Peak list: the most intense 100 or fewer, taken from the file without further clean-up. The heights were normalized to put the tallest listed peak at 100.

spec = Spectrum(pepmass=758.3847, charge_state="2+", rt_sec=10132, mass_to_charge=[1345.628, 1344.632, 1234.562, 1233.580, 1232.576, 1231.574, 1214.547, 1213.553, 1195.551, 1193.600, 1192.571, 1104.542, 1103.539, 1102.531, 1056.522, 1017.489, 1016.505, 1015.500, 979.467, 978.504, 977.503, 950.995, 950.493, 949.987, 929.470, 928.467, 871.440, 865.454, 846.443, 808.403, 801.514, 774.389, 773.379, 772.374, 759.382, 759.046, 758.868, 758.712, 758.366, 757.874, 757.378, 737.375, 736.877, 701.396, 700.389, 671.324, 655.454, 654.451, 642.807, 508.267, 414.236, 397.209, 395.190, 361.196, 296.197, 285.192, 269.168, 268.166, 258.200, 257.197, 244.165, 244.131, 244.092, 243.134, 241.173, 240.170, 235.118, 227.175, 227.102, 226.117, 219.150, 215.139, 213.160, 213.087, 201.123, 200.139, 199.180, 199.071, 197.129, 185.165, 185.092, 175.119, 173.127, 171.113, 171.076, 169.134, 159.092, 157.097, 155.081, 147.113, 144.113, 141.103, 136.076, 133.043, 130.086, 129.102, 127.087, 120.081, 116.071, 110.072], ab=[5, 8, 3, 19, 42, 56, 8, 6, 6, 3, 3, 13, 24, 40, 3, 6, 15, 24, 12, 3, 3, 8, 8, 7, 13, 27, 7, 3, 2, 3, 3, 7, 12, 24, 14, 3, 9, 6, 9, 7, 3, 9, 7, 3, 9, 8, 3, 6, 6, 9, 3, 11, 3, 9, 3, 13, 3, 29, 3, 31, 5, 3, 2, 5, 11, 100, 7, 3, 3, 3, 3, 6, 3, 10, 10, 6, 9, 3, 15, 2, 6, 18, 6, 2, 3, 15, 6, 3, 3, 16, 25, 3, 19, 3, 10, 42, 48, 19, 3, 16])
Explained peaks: imm(F) (120.081), internal-GV-CO (129.102), imm(Y) (136.076), a1 (144.113), internal-GV (157.097), imm(W) (159.092), internal-VT-CO (173.127), y1 (175.119), internal-VT (201.123), internal-IE-CO (215.139), internal-SGV-H2O (226.117), internal-IE (243.134), internal-SGV (244.131), a2 (257.197), a2 isotope (258.200), b2-NH3 (268.166), b2-NH3 isotope (269.168), b2 (285.192), y2 (361.196), b3-NH3 (397.209), b3 (414.236), y3 (508.267), y4 (671.324), y5 (772.374), y5 isotope (773.379), y5 2nd isotope (774.389), y6 (871.440), y7 (928.467), y7 isotope (929.470), y8 (1015.500), y8 isotope (1016.505), y9 (1102.531), y9 isotope (1103.539), y9 2nd isotope (1104.542), y10-H2O (1213.553), y10-NH3 (1214.547), y10 (1231.574), y10 isotope (1232.576), y10 2nd isotope (1233.580)
Proposed peptides: {"[Carbamyl]-KIESSGVTYFWR": 0.98}
Chemical formula: C70H102N18O20
Calculated monoisotopic mass: 1514.7518 Da
Share of listed intensity explained: 56%
Bonds covered: 10 of 11

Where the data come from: The origin of the sample is Homo sapiens. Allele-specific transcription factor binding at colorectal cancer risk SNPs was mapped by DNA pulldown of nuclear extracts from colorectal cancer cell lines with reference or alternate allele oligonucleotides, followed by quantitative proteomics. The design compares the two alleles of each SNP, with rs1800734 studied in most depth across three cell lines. Proteins were digested with trypsin. Fragmentation technique: HCD.